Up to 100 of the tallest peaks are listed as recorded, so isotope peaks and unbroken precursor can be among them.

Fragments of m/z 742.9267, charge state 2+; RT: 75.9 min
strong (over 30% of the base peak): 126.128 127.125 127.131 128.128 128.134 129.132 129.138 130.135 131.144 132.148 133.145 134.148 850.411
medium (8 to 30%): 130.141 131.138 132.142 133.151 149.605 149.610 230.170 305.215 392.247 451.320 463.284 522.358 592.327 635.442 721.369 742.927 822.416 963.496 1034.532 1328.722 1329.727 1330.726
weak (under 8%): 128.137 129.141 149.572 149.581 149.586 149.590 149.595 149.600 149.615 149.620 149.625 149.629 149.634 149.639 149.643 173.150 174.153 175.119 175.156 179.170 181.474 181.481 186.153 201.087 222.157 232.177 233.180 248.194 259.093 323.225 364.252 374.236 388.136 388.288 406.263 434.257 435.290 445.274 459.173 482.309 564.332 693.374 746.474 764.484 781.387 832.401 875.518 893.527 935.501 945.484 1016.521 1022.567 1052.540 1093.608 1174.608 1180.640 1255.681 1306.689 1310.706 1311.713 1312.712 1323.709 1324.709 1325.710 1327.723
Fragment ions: 451.32 = y1 +K[+304.2071]; 522.36 = y2 +A; 635.44 = y3 +L; 764.48 = y4 +E; 893.53 = y5 +E; 1022.57 = y6 +E; 1093.61 = y7 +A; 392.25 = b1 +[+304.2071]-S; 463.28 = b2 +A; 592.33 = b3 +E; 721.37 = b4 +E; 850.41 = b5 +E; 963.50 = b6 +L; 1034.53 = b7 +A; 746.47 = y4-H2O; 374.24 = y4-NH3++; 875.52 = y5-H2O; 445.27 = b2-H2O; 832.40 = b5-H2O; 945.48 = b6-H2O; 1016.52 = b7-H2O; 364.25 = a1; 435.29 = a2; 564.33 = a3; 693.37 = a4; 822.42 = a5; 935.50 = a6; 742.93 = prec++; 201.09 = int. AE; 259.09 = int. EE; 388.14 = int. EEE; 459.17 = int. AEEE; 305.22 = tag ion; 126.13 = tag reporter; 127.13 = tag reporter; 127.13 = tag reporter; 128.13 = tag reporter; 128.13 = tag reporter; 128.14 = tag reporter; 129.13 = tag reporter; 129.14 = tag reporter; 129.14 = tag reporter; 130.14 = tag reporter; 130.14 = tag reporter; 131.14 = tag reporter; 131.14 = tag reporter; 132.14 = tag reporter; 132.15 = tag reporter; 133.15 = tag reporter; 133.15 = tag reporter; 134.15 = tag reporter
Proposed sequence: [+304.2071]-SAEEELAK[+304.2071] (prob. 99%)
PTMs: a TMTpro tag on the N-terminus and a TMTpro tag on K8
Formula: C52[13C]14H111N11[15N]4O22
Calculated monoisotopic mass: 1483.8379 Da
Mass error: +0.6 ppm
Backbone bonds with an ion: 7 of 7
Neutral mass: 1483.839 Da
Order not fixed by the main ion series: none

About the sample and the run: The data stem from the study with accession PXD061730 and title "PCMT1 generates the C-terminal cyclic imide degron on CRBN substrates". Organisms in this study: Homo sapiens and Mus musculus. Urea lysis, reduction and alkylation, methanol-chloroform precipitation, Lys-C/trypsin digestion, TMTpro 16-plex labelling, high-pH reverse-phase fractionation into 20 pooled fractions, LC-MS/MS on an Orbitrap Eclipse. The sample: run type: fraction series; material: hippocampus; tmt channels: wild type and Crbn knockout mice (4 each); fraction: 7. Digested with trypsin. Instrument: Orbitrap Eclipse, HCD.